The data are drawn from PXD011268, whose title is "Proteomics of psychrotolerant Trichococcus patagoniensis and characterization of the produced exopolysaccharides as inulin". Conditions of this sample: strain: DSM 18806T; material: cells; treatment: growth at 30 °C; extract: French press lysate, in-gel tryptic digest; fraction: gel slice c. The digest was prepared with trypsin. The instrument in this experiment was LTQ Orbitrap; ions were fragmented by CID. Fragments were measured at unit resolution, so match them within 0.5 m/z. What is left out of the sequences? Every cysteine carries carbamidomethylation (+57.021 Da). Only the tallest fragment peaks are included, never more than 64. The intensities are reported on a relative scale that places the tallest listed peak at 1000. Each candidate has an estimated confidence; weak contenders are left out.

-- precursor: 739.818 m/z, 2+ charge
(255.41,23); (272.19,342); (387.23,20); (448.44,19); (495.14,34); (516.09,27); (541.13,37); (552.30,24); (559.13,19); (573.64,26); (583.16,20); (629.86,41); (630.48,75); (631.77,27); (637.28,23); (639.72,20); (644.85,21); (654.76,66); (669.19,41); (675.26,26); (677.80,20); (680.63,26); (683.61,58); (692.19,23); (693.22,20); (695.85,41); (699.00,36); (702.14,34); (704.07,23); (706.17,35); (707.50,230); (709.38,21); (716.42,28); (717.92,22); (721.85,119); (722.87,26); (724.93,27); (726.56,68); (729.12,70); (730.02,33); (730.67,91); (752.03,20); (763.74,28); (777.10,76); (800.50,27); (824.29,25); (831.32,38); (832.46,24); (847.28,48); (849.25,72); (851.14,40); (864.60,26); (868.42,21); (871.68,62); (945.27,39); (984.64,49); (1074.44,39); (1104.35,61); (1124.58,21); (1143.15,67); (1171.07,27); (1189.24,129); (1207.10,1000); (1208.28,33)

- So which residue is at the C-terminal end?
  Arginine (R)

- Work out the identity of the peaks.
  y2 at 272.19, y3 at 387.23, y4 at 516.09, y11 at 1104.35, b9 at 849.25, b13 at 1207.10, b6-NH3 at 559.13, b8-H2O at 702.14, b9-H2O at 831.32, b11-H2O at 945.27, b12-H2O at 1074.44, b13-H2O at 1189.24, parent-H2O++ at 730.67, b9-H2O isotope at 832.46, b13 isotope at 1208.28

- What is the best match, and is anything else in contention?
  LGGM(ox)SNSGEGGEDPR
Probability correct: 0.99
Alternative assignments: none

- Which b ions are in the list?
  b9 and b13.

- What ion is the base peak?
  m/z 1207.10 is due to b13, that is, the first 13 residues (LGGMSNSGEGGED), charge 1+.

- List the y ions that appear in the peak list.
  y2, y3, y4 and y11.

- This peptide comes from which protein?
  Glutamate synthase (NADH) large subunit (C8U37_10539, A0A2T5IMV9), residues 906 to 920.